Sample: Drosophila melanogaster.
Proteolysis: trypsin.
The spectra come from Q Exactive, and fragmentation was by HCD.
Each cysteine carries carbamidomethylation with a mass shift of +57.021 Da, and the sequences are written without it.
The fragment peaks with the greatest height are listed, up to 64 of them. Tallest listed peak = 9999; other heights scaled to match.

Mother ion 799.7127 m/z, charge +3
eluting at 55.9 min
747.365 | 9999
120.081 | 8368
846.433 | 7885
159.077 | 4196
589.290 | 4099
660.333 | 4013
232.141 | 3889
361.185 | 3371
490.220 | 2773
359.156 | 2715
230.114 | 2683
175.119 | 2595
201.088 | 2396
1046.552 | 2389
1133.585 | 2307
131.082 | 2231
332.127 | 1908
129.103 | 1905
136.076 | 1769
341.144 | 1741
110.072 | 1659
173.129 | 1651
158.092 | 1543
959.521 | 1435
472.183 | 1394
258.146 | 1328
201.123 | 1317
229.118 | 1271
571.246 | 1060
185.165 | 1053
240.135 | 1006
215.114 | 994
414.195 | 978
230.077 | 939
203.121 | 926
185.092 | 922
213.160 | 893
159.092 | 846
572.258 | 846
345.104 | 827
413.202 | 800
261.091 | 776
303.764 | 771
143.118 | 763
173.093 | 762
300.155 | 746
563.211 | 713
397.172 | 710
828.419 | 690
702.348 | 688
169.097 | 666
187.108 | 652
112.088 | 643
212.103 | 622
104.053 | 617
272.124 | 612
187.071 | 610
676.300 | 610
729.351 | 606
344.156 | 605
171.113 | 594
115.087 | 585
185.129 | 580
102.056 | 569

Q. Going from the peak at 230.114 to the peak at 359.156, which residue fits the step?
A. A gap of 129.042 fits glutamate (E), residue mass 129.043.

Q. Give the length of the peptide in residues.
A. Residues: 23.

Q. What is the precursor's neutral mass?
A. Applying (m/z − 1.00728) × 3 yields 2396.116 Da.

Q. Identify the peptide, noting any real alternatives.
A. {"SAAEMVLADDNFSSIVSAVEEGR": "99%"}

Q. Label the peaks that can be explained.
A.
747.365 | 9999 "y_7"
120.081 | 8368 "imm(F)"
846.433 | 7885 "y_8"
159.077 | 4196 "b_2"
589.290 | 4099 "y_5"
660.333 | 4013 "y_6"
232.141 | 3889 "y_2"
361.185 | 3371 "y_3"
490.220 | 2773 "n/a"
359.156 | 2715 "b_4"
230.114 | 2683 "b_3"
175.119 | 2595 "y_1"
201.088 | 2396 "internal AE"
1046.552 | 2389 "y_10"
1133.585 | 2307 "y_11"
131.082 | 2231 "a_2"
332.127 | 1908 "internal AEM"
129.103 | 1905 "n/a"
136.076 | 1769 "n/a"
341.144 | 1741 "b_4-H2O"
110.072 | 1659 "n/a"
173.129 | 1651 "internal SI-CO"
158.092 | 1543 "y_1-NH3"
959.521 | 1435 "y_9"
472.183 | 1394 "b_5-H2O"
258.146 | 1328 "internal VSA"
201.123 | 1317 "internal SI"
229.118 | 1271 "internal VE"
571.246 | 1060 "n/a"
185.165 | 1053 "internal VL-CO"
240.135 | 1006 "internal VSA-H2O"
215.114 | 994 "y_2-NH3"
414.195 | 978 "n/a"
230.077 | 939 "internal DN"
203.121 | 926 "n/a"
185.092 | 922 "n/a"
213.160 | 893 "internal VL"
159.092 | 846 "n/a"
572.258 | 846 "n/a"
345.104 | 827 "internal DDN"
413.202 | 800 "n/a"
261.091 | 776 "internal EM"
303.764 | 771 "n/a"
143.118 | 763 "internal AV-CO"
173.093 | 762 "internal AE-CO"
300.155 | 746 "internal LAD"
563.211 | 713 "n/a"
397.172 | 710 "n/a"
828.419 | 690 "y_8-H2O"
702.348 | 688 "b_7"
169.097 | 666 "internal VS-H2O"
187.108 | 652 "internal VS"
112.088 | 643 "imm(R-NH3)"
212.103 | 622 "b_3-H2O"
104.053 | 617 "imm(M)"
272.124 | 612 "internal AAE"
187.071 | 610 "internal AD"
676.300 | 610 "n/a"
729.351 | 606 "y_7-H2O"
344.156 | 605 "y_3-NH3"
171.113 | 594 "internal AV"
115.087 | 585 "n/a"
185.129 | 580 "internal LA"
102.056 | 569 "imm(E)"

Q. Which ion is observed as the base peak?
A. It is y_7 at m/z 747.365: the last 7 residues (SAVEEGR), charge 1+.

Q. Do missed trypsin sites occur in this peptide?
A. Zero missed sites.